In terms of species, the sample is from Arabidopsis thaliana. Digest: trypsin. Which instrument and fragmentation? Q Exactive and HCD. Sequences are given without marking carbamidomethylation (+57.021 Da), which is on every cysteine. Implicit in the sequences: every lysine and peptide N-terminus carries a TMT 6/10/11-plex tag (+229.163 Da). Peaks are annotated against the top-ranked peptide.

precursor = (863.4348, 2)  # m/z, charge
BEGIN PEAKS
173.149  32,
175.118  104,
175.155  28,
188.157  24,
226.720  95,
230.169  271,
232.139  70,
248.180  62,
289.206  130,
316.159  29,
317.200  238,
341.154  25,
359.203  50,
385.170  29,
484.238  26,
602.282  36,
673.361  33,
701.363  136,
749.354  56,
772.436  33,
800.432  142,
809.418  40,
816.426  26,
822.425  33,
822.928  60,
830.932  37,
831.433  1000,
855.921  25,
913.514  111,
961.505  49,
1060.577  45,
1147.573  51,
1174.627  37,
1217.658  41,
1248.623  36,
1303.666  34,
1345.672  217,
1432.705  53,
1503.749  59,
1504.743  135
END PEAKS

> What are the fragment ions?
175.118  y1
317.200  b1
701.363  b5
800.432  b6
913.514  b7
1060.577  b8
1174.627  b10
1303.666  b11
359.203  y3-CH4SO
602.282  y6-CH4SO
749.354  y7-CH4SO
961.505  y9-CH4SO
1147.573  y11-CH4SO
1248.623  y12-CH4SO
1345.672  y13-CH4SO
289.206  a1
673.361  a5
772.436  a6
831.433  parent-CH4SO(2+)
385.170  int. PTGE
484.238  int. PTGEV
230.169  whole tag

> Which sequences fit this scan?
SPTGEVIFGGETM[Oxidation]R
Chance of being right: 99%

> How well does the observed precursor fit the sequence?
The m/z calculates to 863.4376, so the error is -3.2 ppm.

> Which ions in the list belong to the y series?
y1.